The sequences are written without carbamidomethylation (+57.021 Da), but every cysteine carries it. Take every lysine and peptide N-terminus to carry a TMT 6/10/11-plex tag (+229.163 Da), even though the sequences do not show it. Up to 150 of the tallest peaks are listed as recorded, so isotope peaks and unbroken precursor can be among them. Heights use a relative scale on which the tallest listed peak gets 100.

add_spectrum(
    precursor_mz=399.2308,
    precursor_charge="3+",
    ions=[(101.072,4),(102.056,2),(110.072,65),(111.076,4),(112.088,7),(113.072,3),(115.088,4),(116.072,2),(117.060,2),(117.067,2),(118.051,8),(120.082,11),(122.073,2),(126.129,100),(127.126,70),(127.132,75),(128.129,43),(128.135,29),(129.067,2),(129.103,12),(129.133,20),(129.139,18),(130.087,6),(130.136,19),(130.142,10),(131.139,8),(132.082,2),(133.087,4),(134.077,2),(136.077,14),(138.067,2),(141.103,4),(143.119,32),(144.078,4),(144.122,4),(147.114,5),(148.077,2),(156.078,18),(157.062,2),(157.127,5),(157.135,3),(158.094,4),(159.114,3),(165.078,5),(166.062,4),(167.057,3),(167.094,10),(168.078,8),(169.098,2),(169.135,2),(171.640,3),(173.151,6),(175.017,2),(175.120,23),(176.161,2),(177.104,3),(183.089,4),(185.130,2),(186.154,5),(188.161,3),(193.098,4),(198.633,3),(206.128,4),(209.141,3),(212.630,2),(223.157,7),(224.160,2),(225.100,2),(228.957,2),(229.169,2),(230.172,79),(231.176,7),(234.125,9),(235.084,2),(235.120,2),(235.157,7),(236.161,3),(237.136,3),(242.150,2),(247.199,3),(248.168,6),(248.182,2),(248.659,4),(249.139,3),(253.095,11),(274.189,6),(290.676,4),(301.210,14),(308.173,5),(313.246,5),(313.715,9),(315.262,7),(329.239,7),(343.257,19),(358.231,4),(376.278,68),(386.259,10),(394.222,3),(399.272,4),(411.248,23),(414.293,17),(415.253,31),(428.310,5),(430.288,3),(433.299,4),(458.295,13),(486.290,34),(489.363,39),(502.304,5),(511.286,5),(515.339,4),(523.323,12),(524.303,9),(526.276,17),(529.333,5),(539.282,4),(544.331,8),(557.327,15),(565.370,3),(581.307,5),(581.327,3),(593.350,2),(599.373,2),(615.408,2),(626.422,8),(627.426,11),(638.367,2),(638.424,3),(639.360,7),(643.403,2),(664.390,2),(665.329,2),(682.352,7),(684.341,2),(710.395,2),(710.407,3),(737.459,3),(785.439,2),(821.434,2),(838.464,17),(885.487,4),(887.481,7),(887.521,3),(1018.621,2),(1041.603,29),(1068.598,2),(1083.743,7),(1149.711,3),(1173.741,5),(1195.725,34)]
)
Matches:
1. ANAAIDHVR (prob. 0.99)
Modifications: only the fixed ones | Chemical formula: C48[13C]4H87N16[15N]O15 | Calculated monoisotopic mass: 1194.6672 Da | Precursor mass error: +2.8 ppm | Intensity explained: 51% | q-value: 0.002 | Neutral mass: 1194.671 Da | Termini: one end was not made by the enzyme
Assignments: 110.072 = immonium H | 111.076 = immonium H isotope | 112.088 = immonium R-NH3 | 126.129 = reporter ion | 127.126 = reporter ion | 127.132 = reporter ion | 128.129 = reporter ion | 128.135 = reporter ion | 129.133 = reporter ion | 129.139 = reporter ion | 130.136 = reporter ion | 130.142 = reporter ion | 131.139 = reporter ion | 158.094 = y1-NH3 | 175.120 = y1 | 206.128 = y3 2+ | 230.172 = tag ion | 231.176 = tag ion isotope | 274.189 = y2 | 301.210 = b1 | 394.222 = y3-NH3 | 411.248 = y3 | 415.253 = b2 | 458.295 = a3 | 486.290 = b3 | 511.286 = b8 2+ | 526.276 = y4 | 529.333 = a4 | 557.327 = b4 | 639.360 = y5 | 710.395 = y6 | 785.439 = b6

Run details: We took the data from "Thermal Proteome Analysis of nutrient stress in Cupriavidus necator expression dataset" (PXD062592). This sample is of Cupriavidus necator H16 origin. Enzymatic digestion was performed using trypsin. Instrument used: Q Exactive. Fragment m/z values are singly charged equivalents where a charge could be assigned, and as recorded otherwise.